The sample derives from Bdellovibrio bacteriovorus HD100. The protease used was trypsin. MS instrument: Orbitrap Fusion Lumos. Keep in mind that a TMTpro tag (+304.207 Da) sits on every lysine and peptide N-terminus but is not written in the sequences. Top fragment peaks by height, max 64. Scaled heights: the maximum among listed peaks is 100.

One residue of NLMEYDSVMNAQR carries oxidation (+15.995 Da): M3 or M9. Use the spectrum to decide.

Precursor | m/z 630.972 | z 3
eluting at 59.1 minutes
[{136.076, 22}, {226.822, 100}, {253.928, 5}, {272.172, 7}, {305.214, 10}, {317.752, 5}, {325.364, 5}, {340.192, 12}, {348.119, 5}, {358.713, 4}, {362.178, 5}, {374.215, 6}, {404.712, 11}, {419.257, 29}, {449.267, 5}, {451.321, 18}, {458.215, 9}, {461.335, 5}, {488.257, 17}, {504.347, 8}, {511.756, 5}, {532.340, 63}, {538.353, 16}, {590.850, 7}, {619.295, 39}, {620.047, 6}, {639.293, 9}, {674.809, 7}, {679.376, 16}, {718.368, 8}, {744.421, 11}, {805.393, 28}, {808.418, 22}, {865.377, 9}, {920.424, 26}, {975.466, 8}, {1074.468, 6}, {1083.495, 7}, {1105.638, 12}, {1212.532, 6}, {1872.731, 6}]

The ion evidence from y5 at 619.295, y7 at 805.393 and y8 at 920.424 matches a modified M3 and not a modification on M9. The modification is assigned to M3: NLM(+15.99)EYDSVMNAQR.

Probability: 99%
Fragment ions:
mz,ion
136.076,imm Y
305.214,intact tag
374.215,y3
419.257,b1
488.257,y4
504.347,a2
532.340,b2
619.295,y5
679.376,b3
718.368,y6
744.421,b4-CH4SO
805.393,y7
808.418,b4
920.424,y8
1083.495,y9
1212.532,y10